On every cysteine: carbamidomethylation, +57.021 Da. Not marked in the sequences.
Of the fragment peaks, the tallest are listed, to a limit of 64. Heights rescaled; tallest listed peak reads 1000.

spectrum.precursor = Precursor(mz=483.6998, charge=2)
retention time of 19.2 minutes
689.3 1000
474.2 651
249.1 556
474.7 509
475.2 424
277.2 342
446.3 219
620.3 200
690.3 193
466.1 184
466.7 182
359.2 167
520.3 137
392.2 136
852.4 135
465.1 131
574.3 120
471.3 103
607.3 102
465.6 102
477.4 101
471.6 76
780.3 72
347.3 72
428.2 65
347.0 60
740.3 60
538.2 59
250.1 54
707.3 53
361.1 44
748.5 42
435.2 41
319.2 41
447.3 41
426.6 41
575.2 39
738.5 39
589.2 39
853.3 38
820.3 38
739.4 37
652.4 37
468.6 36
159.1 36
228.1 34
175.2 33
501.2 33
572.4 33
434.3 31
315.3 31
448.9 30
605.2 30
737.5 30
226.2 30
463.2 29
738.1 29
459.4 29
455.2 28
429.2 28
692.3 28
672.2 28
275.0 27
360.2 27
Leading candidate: WCTDEQK
Match probability: 0.85
Alternative assignments: another sequence or form, 0.15
Modifications: only the fixed ones
Molecular formula: C40H59N11O15S
Calculated monoisotopic mass: 965.3913 Da
Share of listed intensity explained: 16%
Bonds covered: 4 of 6
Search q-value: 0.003
Source protein: Arp2/3 complex 41 kDa subunit (AB1Y20_012064, A0AB34IME9)
Taxon: Prymnesium parvum
Neutral mass: 965.385 Da
Residues the ladder does not order: T3-E5
Fragment matches:
275.0 → y2+
319.2 → a2+
347.0 → b2+
474.2 → precursor-H2O++
501.2 → y4-H2O+
620.3 → y5+
692.3 → b5+
780.3 → y6+
820.3 → b6+

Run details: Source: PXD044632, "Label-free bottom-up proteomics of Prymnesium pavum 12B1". Taxon: Prymnesium parvum. Conditions of this sample: strain: 12B1; material: lyophilized cell pellet; extract: tryptic peptides (urea/SDS lysate). Enzymatic digestion was performed using trypsin. Mass spectrometer Orbitrap Fusion, fragmentation CID. Fragments were measured at unit resolution, so match them within 0.5 m/z.